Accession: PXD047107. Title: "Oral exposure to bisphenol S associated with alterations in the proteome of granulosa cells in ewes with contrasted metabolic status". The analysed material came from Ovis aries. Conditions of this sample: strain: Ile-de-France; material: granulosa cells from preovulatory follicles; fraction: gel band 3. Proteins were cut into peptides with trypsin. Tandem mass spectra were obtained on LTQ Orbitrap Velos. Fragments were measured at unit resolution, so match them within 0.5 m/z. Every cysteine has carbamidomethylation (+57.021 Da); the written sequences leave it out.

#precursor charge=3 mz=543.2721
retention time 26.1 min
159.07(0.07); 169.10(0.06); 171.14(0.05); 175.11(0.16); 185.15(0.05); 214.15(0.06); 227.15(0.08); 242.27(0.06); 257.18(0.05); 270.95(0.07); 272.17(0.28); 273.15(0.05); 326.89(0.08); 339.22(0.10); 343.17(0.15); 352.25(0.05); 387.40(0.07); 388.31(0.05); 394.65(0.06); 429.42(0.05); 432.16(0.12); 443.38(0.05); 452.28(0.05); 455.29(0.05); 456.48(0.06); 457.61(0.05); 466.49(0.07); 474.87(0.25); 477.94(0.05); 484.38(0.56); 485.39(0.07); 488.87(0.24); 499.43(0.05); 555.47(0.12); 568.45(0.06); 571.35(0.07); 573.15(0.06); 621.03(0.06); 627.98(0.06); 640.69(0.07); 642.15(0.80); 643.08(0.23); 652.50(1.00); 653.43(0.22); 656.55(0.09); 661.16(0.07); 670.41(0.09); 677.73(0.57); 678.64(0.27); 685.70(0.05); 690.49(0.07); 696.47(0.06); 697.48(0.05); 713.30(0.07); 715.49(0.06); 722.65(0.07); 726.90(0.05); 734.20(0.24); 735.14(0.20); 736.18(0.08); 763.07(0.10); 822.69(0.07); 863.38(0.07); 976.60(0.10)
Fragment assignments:
175.11,y1 +R
387.40,y3 +IV
484.38,y4 +P
555.47,y5 +A
652.50,y6 +P
326.89,y6²⁺
822.69,y8 +GL
621.03,y11²⁺ +HNE[+37.9469]
670.41,y12²⁺ +V
863.38,b7
432.16,b7²⁺
976.60,b8 +L
488.87,b8²⁺
677.73,b12²⁺
257.18,y2-NH3
272.17,b2-NH3
485.39,y4 M+1
653.43,y6 M+1
Best hit: CKVHNEGLPAPIVR with a calcium ion in place of two protons (+37.947 Da); the site is not settled (0.90)